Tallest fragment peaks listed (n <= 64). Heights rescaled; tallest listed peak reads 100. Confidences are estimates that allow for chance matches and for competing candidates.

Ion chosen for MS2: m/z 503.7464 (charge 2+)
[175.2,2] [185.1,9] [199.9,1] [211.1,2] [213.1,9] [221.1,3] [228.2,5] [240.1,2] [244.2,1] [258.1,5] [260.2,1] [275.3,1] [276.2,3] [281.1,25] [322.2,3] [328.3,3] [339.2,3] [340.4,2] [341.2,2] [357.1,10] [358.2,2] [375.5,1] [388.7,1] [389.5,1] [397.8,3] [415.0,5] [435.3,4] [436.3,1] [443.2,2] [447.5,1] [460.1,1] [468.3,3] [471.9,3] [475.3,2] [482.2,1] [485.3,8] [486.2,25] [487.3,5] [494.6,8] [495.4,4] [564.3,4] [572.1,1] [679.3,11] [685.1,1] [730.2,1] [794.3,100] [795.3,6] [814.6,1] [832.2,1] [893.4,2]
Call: LVDDEIM[+15.9949]R (0.99)
Chemical formula: C41H71N11O16S; Monoisotopic mass: 1005.4801 Da; Error: -1.8 ppm; Intensity explained: 54%; Backbone bonds with an ion: 6 of 7; Protein match: Leucyl aminopeptidase (Aminopeptidase T) (SAMN02745229_00281, A0A1M5QEV9); Precursor neutral mass: 1005.478 Da; Residues the ladder does not order: M7-R8
Labelled peaks: 794.3 [y6], 679.3 [y5], 213.1 [b2], 185.1 [a2], 494.6 [precursor-H2O^2], 795.3 [y6 M+1], 435.3 [y3], 564.3 [y4], 328.3 [b3], 322.2 [y2], 397.8 [y6^2], 893.4 [y7], 436.3 [y3 M+1]

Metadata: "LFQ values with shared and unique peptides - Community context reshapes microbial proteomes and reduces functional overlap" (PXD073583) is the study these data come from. Conditions of this sample: medium: YCFA medium. Digestion enzyme: trypsin. Spectra were acquired by CID fragmentation. Fragment m/z values are accurate only to about 0.5.